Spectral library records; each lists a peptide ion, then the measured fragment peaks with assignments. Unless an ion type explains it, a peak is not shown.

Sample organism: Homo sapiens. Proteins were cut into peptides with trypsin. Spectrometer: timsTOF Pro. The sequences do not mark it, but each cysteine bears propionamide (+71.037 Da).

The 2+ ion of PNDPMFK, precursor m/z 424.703
[
294.185,35% (y2)
327.131,12% (b3)
522.277,100% (y4)
555.230,19% (b5)
637.304,17% (y5)
734.329,20% (y6-NH3)
751.342,45% (y6)
]
P(correct): 90%

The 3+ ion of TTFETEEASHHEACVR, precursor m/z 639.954
[
203.105,4% (b2)
277.120,21% (int FE)
360.140,5% (int ETE)
360.159,7% (int TFE-H2O)
378.165,6% (int TFE)
393.189,14% (y6++)
448.234,13% (y3)
461.202,9% (b4-H2O)
461.723,10% (y7++)
479.211,4% (b4)
502.247,8% (y4-NH3)
505.241,7% (y8++)
507.208,5% (int FETE)
519.272,23% (y4)
540.756,19% (y9++)
541.254,22% (y9++ isotope)
596.277,7% (y10-H2O++)
605.276,37% (y10++)
633.946,6% (parent-H2O+++)
648.314,39% (y5)
660.794,6% (y11-H2O++)
669.797,50% (y11++)
691.292,4% (b6-H2O)
711.312,10% (y12-H2O++)
720.321,100% (y12++)
775.834,27% (y13-H2O++)
784.844,67% (y13++)
858.377,98% (y14++)
908.899,15% (y15++)
922.430,25% (y7)
1009.462,27% (y8)
1080.501,8% (y9)
1209.538,8% (y10)
]
P(correct): 99%

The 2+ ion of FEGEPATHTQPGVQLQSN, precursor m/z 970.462
[
277.119,11% (b2)
329.181,5% (int LQS)
330.143,10% (y3-H2O)
348.153,40% (y3)
435.185,6% (a4)
443.223,4% (y4-H2O)
461.237,33% (y4)
463.181,33% (b4)
571.287,11% (y5-H2O)
589.294,37% (y5)
623.353,21% (int PGVQLQ)
631.273,14% (b6)
732.320,5% (b7)
739.375,31% (y14++)
740.349,14% (b14++)
796.888,6% (b15++)
797.390,9% (b15++ isotope)
823.898,4% (y16-NH3++)
825.413,20% (y8-NH3)
832.404,12% (y16++)
842.437,100% (y8)
852.413,4% (b16-NH3++)
860.916,29% (b16++)
861.423,34% (b16++ isotope)
869.387,6% (b8)
895.429,5% (b17-H2O++)
896.917,6% (y17++)
904.431,11% (b17++)
953.461,8% (y9-NH3)
961.458,12% (parent-H2O++)
961.956,22% (parent-NH3++)
1098.483,79% (b10)
1195.534,5% (b11)
1208.605,8% (y11)
1252.547,5% (b12)
1351.625,16% (b13)
1477.734,6% (y14)
1479.671,12% (b14)
1592.762,14% (b15)
]
P(correct): 99%

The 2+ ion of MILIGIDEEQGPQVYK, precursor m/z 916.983
[
217.139,19% (a2)
245.133,34% (b2)
310.178,28% (y2)
358.217,100% (b3)
397.280,5% (int ILIG)
409.248,19% (y3)
443.306,20% (a4)
471.301,42% (b4)
500.328,5% (a5)
528.323,61% (b5)
613.412,17% (a6)
634.357,23% (y5)
641.406,28% (b6)
674.350,5% (y6-NH3)
681.830,4% (y12++)
691.377,56% (y6)
729.864,4% (y13-NH3++)
738.371,36% (y13++)
756.431,11% (b7)
794.916,30% (y14++)
795.418,37% (y14++ isotope)
802.411,13% (y7-NH3)
819.436,22% (y7)
885.480,8% (b8)
908.465,10% (parent-NH3++)
948.477,27% (y8)
1014.516,9% (b9)
1077.521,22% (y9)
1142.573,9% (b10)
1192.544,68% (y10)
1199.606,4% (b11)
1305.632,19% (y11)
1345.639,6% (y12-NH3)
1362.649,91% (y12)
1475.739,20% (y13)
1476.743,22% (y13 isotope)
1588.810,7% (y14)
]
P(correct): 99%